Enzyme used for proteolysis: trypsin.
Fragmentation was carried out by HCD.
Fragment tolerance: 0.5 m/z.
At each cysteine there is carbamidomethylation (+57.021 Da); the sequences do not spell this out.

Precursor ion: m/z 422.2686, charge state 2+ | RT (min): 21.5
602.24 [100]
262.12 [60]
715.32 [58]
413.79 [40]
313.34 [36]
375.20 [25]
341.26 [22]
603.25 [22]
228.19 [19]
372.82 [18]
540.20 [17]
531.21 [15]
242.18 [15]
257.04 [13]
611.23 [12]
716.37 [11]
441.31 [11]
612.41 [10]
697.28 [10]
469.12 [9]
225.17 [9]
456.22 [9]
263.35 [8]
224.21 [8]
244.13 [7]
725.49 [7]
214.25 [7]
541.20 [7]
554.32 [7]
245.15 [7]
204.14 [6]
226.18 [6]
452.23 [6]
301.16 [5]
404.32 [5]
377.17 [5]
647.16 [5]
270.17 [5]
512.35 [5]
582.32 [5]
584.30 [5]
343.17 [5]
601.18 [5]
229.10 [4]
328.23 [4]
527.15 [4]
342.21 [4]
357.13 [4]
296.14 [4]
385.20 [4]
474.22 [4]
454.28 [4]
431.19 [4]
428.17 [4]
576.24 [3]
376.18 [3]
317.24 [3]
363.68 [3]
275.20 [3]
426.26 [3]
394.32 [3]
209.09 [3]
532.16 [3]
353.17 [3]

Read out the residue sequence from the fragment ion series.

At charge 2+, a precursor m/z of 422.2686 gives a neutral mass of 842.523 Da.

y series read C-terminus first; origin at water plus a proton (19.018):
y2 262.12: +243.10 = a gap consistent with D + K/Q, or E + N, or G + W, or R + S
y3 375.20: +113.08 = L/I
y4 474.22: +99.02 = V
y5 531.21: +56.99 = G
y6 602.24: +71.03 = A
y7 715.32: +113.08 = L/I
Last y ion to whole peptide (MH+): 128.21 = K/Q

Here is the b series, read from the N-terminus and starting from a proton (1.007):
b2 242.18: +241.17 = a gap consistent with K/Q + L/I
b3 313.34: +71.16 = A
b? 469.12: +155.78 = a gap consistent with R, or G + V
b? 582.32: +113.20 = L/I
b? 697.28: +114.96 = D
Taking water and the last b ion from MH+ leaves 128.24 = K/Q

For the matched peptide, KIAGVIDK, the calculated mass is 842.523 Da. Caveat: nothing in these steps tells L from I or K from Q.

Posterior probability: 99%
Interpreted peaks: y2 = 262.12; y3 = 375.20; y4 = 474.22; y5 = 531.21; y6 = 602.24; y7 = 715.32; b2 = 242.18; b3 = 313.34; b5 = 469.12; b6 = 582.32; b7 = 697.28; y3-18 = 357.13; y4-18 = 456.22; y6-18 = 584.30; b2-18 = 224.21; b2-17 = 225.17; b3-17 = 296.14; b4-17 = 353.17; b5-17 = 452.23; a2 = 214.25; y3+i = 376.18; y5+i = 532.16; y6+i = 603.25; y7+i = 716.37